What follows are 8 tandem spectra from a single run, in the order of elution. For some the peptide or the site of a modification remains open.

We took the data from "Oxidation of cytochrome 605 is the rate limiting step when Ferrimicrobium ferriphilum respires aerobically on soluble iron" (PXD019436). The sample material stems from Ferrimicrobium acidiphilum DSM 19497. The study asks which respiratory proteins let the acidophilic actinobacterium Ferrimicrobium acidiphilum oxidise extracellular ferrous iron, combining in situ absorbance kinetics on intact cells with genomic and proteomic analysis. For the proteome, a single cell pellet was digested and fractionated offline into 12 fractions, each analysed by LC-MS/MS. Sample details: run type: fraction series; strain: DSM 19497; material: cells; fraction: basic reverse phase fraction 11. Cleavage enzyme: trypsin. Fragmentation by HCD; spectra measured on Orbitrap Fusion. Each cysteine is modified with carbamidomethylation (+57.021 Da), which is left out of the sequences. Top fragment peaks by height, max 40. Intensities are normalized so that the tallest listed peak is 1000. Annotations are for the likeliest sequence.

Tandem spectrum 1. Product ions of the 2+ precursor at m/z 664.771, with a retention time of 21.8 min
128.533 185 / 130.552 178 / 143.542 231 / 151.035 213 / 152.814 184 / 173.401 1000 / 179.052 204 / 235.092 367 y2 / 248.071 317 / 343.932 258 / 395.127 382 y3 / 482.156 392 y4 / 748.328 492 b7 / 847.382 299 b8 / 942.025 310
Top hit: LM[+15.9949]EGATEVSCSE [0.80]

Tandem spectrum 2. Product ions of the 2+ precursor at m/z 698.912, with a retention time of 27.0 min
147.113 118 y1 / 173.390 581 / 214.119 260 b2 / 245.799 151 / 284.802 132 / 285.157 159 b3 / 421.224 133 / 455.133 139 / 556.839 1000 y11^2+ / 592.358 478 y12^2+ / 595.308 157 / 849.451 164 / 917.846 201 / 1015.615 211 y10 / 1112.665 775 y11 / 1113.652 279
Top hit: VNAPASAKPITSLK [0.90]
Modifications: none
Peptide ends: one end was not made by the enzyme
Residues the ladder does not order: V1-N2, A5-L13

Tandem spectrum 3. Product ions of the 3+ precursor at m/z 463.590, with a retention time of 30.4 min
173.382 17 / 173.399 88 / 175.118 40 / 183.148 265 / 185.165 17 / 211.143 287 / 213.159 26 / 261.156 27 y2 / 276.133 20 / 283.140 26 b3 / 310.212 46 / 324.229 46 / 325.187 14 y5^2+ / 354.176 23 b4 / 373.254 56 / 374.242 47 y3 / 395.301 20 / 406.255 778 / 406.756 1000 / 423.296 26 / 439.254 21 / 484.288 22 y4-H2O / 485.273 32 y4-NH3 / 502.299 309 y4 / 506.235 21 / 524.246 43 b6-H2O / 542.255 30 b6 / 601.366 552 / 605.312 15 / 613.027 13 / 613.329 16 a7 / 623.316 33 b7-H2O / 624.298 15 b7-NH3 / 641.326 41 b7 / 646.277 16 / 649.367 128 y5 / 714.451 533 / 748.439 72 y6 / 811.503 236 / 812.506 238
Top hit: APNASTVVFQLNK [0.99]
Modifications: none
Peptide ends: one end was not made by the enzyme
Residues the ladder does not order: A1-N3, S5-T6, N12-K13

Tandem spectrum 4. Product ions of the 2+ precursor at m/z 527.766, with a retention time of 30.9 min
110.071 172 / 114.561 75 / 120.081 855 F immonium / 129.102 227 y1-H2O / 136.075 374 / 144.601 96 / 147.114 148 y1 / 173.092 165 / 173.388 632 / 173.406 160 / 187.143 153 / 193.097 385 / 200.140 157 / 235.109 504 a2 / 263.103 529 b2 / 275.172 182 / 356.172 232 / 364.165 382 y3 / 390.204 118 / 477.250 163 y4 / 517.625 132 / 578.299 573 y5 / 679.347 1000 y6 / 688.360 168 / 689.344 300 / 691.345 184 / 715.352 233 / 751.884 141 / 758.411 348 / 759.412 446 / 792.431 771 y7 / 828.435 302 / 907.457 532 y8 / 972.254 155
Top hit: FDLTTIGCK [0.99]
Modifications: only the fixed ones
Peptide ends: one end was not made by the enzyme
Residues the ladder does not order: G7-C8

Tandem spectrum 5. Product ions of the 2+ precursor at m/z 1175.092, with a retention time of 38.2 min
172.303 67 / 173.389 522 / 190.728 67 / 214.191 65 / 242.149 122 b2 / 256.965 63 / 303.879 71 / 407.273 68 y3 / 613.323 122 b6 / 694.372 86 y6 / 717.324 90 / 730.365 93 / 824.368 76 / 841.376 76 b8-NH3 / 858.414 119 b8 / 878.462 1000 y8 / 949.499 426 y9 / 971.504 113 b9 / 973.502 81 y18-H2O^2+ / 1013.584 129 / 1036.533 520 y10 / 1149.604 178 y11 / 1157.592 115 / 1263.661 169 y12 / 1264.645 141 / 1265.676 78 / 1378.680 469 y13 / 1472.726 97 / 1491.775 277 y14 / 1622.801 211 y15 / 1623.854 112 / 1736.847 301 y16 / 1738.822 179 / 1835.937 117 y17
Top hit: LQSGQVNMIDNLSAPSDATLFK [0.99]
Modifications: none
Peptide ends: one end was not made by the enzyme
Residues the ladder does not order: L1-Q2, S3-Q5, P15-S16, D17-T19, L20-K22

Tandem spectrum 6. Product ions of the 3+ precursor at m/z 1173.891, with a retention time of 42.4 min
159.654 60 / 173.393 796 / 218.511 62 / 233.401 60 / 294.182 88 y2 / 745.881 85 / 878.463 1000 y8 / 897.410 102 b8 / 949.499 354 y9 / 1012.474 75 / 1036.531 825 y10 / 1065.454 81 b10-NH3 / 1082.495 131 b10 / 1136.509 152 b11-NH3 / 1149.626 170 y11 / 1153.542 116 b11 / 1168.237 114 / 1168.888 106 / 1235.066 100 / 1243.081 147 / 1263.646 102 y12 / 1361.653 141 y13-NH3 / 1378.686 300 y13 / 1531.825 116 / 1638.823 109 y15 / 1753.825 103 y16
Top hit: YFSNANSLNAALQ[+0.9840]SGQVN[+0.9840]M[+15.9949]IDNLSAPSDATLFK [0.35] or YFSNANSLNAALQSGQ[+0.9840]VN[+0.9840]M[+15.9949]IDNLSAPSDATLFK [0.35] or YFSNANSLNAALQ[+0.9840]SGQ[+0.9840]VNM[+15.9949]IDNLSAPSDATLFK [0.10]
These differ only in where the modification sits.

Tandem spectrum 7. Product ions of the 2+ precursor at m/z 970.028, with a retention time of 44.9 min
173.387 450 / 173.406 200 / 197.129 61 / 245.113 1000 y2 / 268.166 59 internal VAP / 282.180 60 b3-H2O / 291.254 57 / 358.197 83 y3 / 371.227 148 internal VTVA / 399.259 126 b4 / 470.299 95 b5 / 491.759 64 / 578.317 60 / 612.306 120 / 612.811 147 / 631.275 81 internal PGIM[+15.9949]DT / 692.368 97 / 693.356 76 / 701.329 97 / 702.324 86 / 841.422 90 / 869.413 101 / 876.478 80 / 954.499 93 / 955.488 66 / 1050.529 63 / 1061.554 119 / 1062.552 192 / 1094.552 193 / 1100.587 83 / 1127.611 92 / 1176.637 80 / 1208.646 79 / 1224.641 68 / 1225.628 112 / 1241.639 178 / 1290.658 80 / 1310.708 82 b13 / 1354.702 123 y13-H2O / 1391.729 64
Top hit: VVTVAPGIM[+15.9949]DTPLLGTLPE [0.60] or VVTVAP[+15.9949]GIMDTPLLGTLPE [0.30]
These differ only in where the modification sits.

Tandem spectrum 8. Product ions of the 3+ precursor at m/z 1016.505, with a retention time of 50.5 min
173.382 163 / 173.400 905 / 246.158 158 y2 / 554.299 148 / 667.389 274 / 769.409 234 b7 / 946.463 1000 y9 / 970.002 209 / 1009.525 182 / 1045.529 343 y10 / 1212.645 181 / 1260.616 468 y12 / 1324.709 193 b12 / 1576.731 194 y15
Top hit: TTIDPQIIDDVIFGCVSQVGEQ[+0.9840]SANIAR [0.45] or TTIDPQIIDDVIFGCVSQVGEQSAN[+0.9840]IAR [0.35]
These differ only in where the modification sits.